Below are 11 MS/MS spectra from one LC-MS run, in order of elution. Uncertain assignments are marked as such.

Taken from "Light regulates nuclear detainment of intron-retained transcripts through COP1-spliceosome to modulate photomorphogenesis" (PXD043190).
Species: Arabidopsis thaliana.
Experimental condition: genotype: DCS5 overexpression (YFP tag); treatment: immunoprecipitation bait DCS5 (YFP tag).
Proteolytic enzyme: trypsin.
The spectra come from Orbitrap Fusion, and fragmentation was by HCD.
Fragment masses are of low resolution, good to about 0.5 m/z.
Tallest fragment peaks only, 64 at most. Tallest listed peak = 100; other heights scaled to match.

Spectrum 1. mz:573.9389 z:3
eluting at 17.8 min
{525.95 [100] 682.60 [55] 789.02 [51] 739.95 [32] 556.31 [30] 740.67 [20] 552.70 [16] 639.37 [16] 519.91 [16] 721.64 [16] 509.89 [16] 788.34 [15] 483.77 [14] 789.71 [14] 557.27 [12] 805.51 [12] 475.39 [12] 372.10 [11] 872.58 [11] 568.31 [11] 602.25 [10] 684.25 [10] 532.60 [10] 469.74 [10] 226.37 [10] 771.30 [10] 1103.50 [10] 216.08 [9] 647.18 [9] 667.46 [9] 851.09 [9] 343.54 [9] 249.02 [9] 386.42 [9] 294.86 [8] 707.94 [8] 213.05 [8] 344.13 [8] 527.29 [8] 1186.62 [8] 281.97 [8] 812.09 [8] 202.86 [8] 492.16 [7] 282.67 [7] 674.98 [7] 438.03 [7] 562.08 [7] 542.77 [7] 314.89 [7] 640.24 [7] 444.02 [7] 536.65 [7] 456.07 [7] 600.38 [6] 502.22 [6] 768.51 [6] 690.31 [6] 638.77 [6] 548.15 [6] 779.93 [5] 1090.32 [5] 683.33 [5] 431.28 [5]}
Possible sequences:
1. GSPDSSSTETSKPSPQK (0.99)
Modifications: none | Error: -0.6 ppm | Share of listed intensity explained: 44% | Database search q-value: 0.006
Interpreted peaks: y3 (372.10), y7++ (386.42), b5 (444.02), b10++ (475.39), y9-H2O++ (492.16), b11-H2O++ (509.89), y15+++ (525.95), y10-H2O++ (542.77), y5 (556.31), y5 13C (557.27), y12++ (638.77), b14++ (674.98), y13++ (682.60), y6 (684.25), y14++ (739.95), y7 (771.30), y15++ (788.34), y8 (872.58)

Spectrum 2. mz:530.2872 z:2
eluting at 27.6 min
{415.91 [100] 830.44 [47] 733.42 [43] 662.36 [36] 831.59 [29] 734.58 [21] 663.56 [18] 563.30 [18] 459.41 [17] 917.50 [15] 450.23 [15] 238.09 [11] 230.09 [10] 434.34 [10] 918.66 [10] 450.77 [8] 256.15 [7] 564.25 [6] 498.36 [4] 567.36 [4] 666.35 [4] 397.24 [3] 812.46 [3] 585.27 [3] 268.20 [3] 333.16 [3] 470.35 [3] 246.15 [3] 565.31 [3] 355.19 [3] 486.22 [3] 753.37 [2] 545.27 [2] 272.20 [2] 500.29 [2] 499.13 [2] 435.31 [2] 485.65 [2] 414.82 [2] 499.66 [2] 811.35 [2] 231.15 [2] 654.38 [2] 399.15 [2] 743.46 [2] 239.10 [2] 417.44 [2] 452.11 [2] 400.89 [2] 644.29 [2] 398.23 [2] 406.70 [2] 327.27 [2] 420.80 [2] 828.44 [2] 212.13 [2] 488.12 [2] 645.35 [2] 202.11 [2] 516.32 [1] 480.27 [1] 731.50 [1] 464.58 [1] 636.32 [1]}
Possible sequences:
1. TQADLDLGVK (0.40)
Interpreted peaks: b2 (230.09), y2 (246.15), b4 or y8++ (415.91), y8-H2O (812.46), y8 (830.44), y8 13C (831.59)

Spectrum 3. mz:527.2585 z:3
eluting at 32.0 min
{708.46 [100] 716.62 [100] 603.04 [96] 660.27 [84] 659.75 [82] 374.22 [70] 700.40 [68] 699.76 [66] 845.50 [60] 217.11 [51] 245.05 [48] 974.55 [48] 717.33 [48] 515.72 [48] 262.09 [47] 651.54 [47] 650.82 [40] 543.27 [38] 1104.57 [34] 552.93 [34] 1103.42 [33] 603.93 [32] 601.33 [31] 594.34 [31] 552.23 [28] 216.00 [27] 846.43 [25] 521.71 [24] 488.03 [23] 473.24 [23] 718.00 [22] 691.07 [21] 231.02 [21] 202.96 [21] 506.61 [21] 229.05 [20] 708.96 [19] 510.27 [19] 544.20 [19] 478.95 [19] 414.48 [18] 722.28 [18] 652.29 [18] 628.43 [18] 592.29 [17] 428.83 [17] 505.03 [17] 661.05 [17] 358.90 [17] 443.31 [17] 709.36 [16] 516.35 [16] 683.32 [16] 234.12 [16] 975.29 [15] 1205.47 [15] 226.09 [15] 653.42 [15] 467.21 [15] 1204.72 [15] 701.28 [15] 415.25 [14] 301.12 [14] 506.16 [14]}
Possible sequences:
1. FNNTEEEDKVGGLK (0.99)
Modifications: none | Error: +0.7 ppm | Share of listed intensity explained: 34% | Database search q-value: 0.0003
Interpreted peaks: a2 (234.12), b2-NH3 (245.05), b2 (262.09), y7++ (358.90), y4 (374.22), y5 (473.24), y9++ (488.03), y10++ (552.23), y6 (601.33), y11++ (603.04), y12++ (660.27), b13++ or y13++ (717.33), y8 (845.50), y8 13C (846.43), y9 (974.55), y10 (1103.42), y11 (1204.72)

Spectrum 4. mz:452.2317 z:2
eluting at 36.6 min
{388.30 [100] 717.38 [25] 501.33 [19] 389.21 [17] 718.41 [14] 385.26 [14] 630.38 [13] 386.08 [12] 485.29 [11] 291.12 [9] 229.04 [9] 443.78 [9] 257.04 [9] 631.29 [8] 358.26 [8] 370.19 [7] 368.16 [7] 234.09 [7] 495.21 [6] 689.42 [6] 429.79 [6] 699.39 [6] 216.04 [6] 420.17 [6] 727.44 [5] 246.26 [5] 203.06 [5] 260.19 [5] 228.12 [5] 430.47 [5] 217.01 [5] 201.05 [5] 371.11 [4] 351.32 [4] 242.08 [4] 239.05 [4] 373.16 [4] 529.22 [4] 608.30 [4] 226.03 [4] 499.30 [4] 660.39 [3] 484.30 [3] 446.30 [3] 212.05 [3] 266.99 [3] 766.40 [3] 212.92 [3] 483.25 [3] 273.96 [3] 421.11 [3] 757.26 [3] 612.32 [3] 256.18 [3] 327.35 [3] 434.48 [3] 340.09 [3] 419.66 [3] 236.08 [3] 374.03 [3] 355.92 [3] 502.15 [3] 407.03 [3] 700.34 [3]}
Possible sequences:
1. WSEIPGSK (0.99)
Modifications: none | Error: -1.0 ppm | Share of listed intensity explained: 51% | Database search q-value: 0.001
Interpreted peaks: y2 (234.09), b2-H2O (256.18), y3 (291.12), y4-H2O (370.19), b3-H2O (385.26), y4 (388.30), y4 13C (389.21), y5-NH3 (484.30), y5 (501.33), y5 13C (502.15), y6-H2O (612.32), y6 (630.38), y7-H2O (699.39), y7 (717.38), y7 13C (718.41)

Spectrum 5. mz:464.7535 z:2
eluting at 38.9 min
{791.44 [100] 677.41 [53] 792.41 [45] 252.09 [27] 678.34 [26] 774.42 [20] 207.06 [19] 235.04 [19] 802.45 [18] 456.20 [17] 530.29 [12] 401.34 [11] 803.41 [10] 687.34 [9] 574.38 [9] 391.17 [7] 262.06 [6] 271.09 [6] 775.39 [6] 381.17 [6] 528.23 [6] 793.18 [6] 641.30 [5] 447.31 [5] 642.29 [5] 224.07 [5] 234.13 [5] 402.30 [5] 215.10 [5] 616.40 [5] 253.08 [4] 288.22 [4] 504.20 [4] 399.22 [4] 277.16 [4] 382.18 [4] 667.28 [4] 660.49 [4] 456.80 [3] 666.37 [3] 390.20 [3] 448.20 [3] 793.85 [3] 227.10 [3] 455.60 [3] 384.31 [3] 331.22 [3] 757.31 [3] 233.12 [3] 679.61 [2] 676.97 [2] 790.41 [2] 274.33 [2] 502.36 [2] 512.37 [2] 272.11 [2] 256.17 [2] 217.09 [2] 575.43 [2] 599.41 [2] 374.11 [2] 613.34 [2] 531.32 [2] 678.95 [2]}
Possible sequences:
1. HNFELLR (0.99)
Modifications: none | Error: -0.2 ppm | Share of listed intensity explained: 62% | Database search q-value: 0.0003
Interpreted peaks: a2 (224.07), b2-H2O (234.13), b2-NH3 (235.04), b2 (252.09), y2 (288.22), b3-H2O (381.17), b3 (399.22), y3 (401.34), y4-H2O (512.37), b4 (528.23), y4 (530.29), y4 13C (531.32), b5 (641.30), y5 (677.41), y5 13C (678.34), y6-NH3 (774.42), y6-NH3 13C (775.39), y6 (791.44), y6 13C (792.41)

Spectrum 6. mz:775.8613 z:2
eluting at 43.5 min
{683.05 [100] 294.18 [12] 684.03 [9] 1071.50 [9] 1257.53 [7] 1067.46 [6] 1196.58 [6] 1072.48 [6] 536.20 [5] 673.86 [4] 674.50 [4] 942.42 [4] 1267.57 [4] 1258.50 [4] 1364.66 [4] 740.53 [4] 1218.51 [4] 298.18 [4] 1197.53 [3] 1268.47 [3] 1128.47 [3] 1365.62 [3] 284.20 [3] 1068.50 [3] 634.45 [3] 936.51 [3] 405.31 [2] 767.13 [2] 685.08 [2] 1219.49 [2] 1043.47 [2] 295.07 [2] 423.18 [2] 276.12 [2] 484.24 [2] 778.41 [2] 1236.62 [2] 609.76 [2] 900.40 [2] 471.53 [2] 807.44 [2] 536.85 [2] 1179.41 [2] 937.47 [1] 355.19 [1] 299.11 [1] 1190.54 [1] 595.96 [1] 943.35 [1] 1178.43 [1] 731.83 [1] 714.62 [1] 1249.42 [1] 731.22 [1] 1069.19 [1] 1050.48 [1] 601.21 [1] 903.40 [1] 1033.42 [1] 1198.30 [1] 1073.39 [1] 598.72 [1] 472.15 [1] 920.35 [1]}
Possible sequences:
1. ADPAEMERVEEFK (0.99)
Modifications: none | Error: -0.1 ppm | Share of listed intensity explained: 66% | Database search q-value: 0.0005
Interpreted peaks: y2-H2O (276.12), b3 (284.20), y2 (294.18), y3-H2O (405.31), y3 (423.18), b5 (484.24), y11-H2O++ (673.86), y11++ (683.05), y12++ (740.53), b8 (900.40), y7 (936.51), y7 13C (937.47), y8 (1067.46), y8 13C (1068.50), b10 (1128.47), y9 (1196.58), y9 13C (1197.53), b11 (1257.53), b11 13C (1258.50), y10 (1267.57), y10 13C (1268.47), y11 (1364.66), y11 13C (1365.62)

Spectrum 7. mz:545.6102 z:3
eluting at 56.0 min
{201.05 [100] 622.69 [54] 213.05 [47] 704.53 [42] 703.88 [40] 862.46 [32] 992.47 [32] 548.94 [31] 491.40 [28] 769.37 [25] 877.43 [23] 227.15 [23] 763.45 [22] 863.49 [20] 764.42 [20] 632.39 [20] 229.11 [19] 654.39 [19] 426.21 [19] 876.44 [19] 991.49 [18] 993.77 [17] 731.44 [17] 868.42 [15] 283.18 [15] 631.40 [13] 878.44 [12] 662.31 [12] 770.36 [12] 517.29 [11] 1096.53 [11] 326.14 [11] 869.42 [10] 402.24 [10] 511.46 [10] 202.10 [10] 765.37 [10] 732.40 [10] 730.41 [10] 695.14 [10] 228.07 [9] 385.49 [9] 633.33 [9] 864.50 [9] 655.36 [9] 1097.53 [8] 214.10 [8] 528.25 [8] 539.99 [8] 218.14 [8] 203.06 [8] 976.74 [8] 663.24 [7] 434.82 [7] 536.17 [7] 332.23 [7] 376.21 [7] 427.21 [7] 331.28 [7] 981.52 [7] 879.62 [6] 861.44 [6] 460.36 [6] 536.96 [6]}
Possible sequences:
1. DIYFDLVDHDKVR (0.99)
Modifications: none | Error: -0.8 ppm | Share of listed intensity explained: 40% | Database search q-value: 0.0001
Interpreted peaks: a2 (201.05), b2 (229.11), y6++ (385.49), y3 (402.24), y7++ (434.82), y8++ or b8++ (491.40), y4 (517.29), y9++ (548.94), y10++ (622.69), y5 (654.39), y5 13C (655.36), y11++ (703.88), y6 (769.37), y6 13C (770.36), y7 (868.42), y7 13C (869.42), y9 (1096.53), y9 13C (1097.53)

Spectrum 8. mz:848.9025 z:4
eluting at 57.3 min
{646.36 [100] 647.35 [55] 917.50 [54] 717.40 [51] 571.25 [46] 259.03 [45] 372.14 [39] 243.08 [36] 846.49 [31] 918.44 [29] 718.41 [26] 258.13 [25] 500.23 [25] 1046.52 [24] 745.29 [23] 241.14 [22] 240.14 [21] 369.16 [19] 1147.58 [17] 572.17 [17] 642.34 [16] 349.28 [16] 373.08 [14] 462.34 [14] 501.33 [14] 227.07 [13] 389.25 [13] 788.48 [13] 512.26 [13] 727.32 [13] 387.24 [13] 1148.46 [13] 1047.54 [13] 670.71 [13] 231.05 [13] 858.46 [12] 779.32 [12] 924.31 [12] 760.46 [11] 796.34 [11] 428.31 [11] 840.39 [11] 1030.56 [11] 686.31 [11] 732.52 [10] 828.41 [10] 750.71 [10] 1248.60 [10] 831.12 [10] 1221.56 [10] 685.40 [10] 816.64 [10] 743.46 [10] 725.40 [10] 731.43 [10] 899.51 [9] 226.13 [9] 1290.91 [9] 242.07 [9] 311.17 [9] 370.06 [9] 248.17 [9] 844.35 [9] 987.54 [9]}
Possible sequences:
1. [+42.0106]-AEEQAATAMETSAVEKQPETTTEAEAPSLTTK (0.99)
Modifications: acetylation on the N-terminus | Error: -0.5 ppm | Share of listed intensity explained: 59% | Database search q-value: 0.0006
Interpreted peaks: b2 (243.08), y2 (248.17), y3 (349.28), b3 (372.14), y4 (462.34), b4 (500.23), b5 (571.25), b5 13C (572.17), b6 (642.34), y6 (646.36), y6 13C (647.35), y7 (717.40), y7 13C (718.41), b7-H2O (725.40), b7 (743.46), y15++ (788.48), b8-H2O (796.34), y8-H2O (828.41), y8 (846.49), y9-H2O (899.51), y9 (917.50), y9 13C (918.44), y19++ (1030.56), y10 (1046.52), y10 13C (1047.54), y11 (1147.58), y11 13C (1148.46), y12 (1248.60)

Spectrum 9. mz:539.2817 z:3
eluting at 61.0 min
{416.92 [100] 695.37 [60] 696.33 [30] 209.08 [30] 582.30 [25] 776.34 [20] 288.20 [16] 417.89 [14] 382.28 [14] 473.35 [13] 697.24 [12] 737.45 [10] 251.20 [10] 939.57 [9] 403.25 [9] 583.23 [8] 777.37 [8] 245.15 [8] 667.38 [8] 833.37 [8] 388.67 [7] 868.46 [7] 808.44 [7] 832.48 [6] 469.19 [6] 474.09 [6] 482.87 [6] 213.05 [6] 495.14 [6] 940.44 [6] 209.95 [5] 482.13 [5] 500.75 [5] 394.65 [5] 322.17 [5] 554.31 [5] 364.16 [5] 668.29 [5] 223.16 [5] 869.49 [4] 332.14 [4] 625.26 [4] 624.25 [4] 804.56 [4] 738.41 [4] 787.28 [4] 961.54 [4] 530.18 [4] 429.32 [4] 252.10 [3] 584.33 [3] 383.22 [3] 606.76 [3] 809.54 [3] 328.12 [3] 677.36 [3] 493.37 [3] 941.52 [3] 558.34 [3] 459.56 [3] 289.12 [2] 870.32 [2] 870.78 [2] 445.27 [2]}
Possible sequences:
1. DPDTILGKPFEDIR (0.90)
Modifications: none | Error: -1.3 ppm | Share of listed intensity explained: 11% | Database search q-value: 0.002
Interpreted peaks: b2 (213.05), y2 (288.20), b3 (328.12), y3 (403.25), y6 (776.34), y6 13C (777.37), y8 (961.54)

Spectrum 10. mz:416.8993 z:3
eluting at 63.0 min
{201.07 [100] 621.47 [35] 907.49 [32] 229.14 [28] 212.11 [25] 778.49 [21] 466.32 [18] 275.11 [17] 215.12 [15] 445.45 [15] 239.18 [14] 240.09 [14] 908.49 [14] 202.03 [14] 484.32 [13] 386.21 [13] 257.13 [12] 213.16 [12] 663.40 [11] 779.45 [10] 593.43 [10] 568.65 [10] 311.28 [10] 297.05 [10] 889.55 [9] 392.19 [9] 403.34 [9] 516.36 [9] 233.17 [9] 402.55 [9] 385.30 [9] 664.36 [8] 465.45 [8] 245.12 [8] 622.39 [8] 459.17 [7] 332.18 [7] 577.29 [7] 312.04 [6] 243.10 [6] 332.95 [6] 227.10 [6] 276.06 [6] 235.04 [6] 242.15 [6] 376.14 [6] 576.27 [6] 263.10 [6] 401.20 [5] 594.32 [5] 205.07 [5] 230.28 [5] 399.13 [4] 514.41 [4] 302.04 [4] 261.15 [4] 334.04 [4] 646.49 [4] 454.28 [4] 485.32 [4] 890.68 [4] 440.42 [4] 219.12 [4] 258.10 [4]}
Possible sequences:
1. LDIEDFLQKK (0.99)
Modifications: none | Error: -0.1 ppm | Share of listed intensity explained: 41% | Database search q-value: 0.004
Interpreted peaks: a2 (201.07), b2 (229.14), y2 (275.11), y5++ (332.18), y3-H2O (385.30), y3-NH3 (386.21), y3 (403.34), y7++ (454.28), y4 (516.36), y9++ (568.65), y5 (663.40), y6 (778.49), y6 13C (779.45), y7 (907.49), y7 13C (908.49)

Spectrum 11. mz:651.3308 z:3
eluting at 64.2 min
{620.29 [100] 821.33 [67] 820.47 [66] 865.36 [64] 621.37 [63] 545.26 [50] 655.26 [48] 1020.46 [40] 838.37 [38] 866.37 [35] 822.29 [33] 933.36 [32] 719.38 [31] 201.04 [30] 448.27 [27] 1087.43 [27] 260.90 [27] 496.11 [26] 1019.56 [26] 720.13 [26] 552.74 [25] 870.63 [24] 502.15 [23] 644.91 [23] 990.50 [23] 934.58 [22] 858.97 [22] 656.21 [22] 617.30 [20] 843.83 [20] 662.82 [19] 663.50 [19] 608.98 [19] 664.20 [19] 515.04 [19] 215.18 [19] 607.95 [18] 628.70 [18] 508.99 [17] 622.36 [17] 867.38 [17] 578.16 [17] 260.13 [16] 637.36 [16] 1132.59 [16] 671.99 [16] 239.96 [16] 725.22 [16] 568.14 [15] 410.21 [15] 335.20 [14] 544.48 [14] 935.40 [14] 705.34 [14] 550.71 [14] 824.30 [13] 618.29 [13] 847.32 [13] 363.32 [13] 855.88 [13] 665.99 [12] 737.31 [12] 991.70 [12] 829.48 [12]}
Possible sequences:
1. SLDDHSPLPGITVGDIGMK (0.99)
Modifications: none | Error: -0.8 ppm | Share of listed intensity explained: 44% | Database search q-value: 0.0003
Interpreted peaks: b2 (201.04), y2-H2O (260.13), y3 (335.20), y4 (448.27), y11++ (544.48), y5-H2O (545.26), b5 (568.14), b12++ (617.30), y6 (620.29), b6 (655.26), b6 13C (656.21), y7 (719.38), y8 (820.47), b17++ (838.37), b8 (865.36), b8 13C (866.37), y18++ or y9 (933.36), y10 (990.50), b10 (1019.56), y11 (1087.43), b11 (1132.59)